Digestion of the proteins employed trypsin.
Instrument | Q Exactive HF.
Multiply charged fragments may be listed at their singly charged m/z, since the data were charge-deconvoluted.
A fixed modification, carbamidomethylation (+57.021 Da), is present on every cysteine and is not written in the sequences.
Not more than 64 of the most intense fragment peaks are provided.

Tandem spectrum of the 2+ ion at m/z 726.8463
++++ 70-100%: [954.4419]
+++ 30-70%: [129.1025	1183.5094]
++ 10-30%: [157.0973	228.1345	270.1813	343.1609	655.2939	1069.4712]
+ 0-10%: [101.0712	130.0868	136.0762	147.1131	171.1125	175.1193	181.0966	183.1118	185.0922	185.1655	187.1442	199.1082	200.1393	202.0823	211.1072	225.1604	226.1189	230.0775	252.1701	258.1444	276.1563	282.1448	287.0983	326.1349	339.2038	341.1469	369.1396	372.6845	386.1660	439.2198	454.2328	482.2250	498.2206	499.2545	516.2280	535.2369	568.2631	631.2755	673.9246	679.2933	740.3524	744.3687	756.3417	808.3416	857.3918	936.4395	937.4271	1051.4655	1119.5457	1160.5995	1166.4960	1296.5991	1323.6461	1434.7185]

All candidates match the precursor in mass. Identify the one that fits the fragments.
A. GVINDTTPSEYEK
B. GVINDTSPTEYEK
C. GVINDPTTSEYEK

Answer: C (GVINDPTTSEYEK). Matched b and y ions stand at 13 for A, 12 for B and 15 for C.

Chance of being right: 0.99
Fragment assignments: 147.1131 (y1), 276.1563 (y2), 439.2198 (y3), 568.2631 (y4), 655.2939 (y5), 756.3417 (y6), 857.3918 (y7), 954.4419 (y8), 1069.4712 (y9), 535.2369 (y9^2), 1183.5094 (y10), 1296.5991 (y11), 157.0973 (b2), 270.1813 (b3), 499.2545 (b5), 130.0868 (y1-NH3), 258.1444 (y2-H2O), 936.4395 (y8-H2O), 1051.4655 (y9-H2O), 1166.4960 (y10-NH3), 252.1701 (b3-H2O), 482.2250 (b5-NH3), 129.1025 (a2), 171.1125 (internal PT-CO), 181.0966 (internal PT-H2O), 199.1082 (internal PT), 200.1393 (internal IN-CO), 202.0823 (internal ND-CO), 228.1345 (internal IN), 230.0775 (internal ND), 343.1609 (internal IND), 516.2280 (internal PTTSE), 679.2933 (internal PTTSEY), 136.0762 (immonium Y)